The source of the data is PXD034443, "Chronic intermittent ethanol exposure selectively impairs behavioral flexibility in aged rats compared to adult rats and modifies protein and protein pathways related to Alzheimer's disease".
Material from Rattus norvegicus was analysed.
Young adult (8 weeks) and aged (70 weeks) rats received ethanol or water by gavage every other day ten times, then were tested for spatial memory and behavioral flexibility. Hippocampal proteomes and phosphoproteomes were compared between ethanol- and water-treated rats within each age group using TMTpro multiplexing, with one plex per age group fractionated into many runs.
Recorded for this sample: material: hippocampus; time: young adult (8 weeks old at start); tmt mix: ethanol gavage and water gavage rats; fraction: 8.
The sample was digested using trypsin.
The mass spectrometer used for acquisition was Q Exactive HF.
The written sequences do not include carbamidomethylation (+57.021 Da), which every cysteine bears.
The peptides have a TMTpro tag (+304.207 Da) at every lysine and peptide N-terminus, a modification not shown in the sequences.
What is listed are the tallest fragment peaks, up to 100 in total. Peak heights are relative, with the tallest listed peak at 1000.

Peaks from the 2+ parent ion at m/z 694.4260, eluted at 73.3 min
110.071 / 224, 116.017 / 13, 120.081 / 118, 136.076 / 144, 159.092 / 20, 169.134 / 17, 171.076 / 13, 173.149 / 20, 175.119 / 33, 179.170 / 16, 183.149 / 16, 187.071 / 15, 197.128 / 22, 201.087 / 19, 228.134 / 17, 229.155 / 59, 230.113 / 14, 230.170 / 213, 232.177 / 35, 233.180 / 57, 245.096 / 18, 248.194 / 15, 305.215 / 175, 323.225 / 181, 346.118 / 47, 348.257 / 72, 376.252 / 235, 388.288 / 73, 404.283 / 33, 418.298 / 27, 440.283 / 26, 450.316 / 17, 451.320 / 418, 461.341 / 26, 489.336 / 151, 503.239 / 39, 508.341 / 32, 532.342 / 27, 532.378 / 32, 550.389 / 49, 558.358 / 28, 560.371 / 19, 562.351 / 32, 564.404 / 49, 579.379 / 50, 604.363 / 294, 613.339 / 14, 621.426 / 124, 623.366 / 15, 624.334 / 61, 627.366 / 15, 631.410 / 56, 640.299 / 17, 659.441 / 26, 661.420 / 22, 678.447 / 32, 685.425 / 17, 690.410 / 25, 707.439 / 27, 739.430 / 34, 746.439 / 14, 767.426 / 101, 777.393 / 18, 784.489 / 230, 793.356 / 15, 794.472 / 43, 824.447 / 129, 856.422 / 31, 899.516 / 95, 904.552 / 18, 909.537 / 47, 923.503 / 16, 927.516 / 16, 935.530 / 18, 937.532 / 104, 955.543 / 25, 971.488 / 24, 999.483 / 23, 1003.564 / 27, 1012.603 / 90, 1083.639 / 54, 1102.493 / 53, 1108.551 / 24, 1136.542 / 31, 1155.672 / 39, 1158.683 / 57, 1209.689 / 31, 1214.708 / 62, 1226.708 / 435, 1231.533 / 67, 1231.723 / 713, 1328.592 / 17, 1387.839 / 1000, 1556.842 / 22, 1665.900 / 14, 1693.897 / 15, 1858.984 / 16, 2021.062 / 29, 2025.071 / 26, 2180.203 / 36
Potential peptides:
* ALDYGLK | very low, 35%
* ALDYGIK | very low, 30%
* AIDYGIK | very low, 30%
The sequence fits with Ile and with Leu.
Measured neutral mass: 1386.837 Da
Peaks accounted for, assuming the first: y1 (451.320), y2 (564.404), y3 (621.426), y4 (784.489), y5 (899.516), y6 (1012.603), b1 (376.252), b2 (489.336), b3 (604.363), b4 (767.426), b5 (824.447), b6 (937.532), a1 (348.257), a2 (461.341), a4 (739.430), a6 (909.537), parent-H2O++ (685.425), parent (1387.839), immonium Y (136.076), cleaved tag (305.215)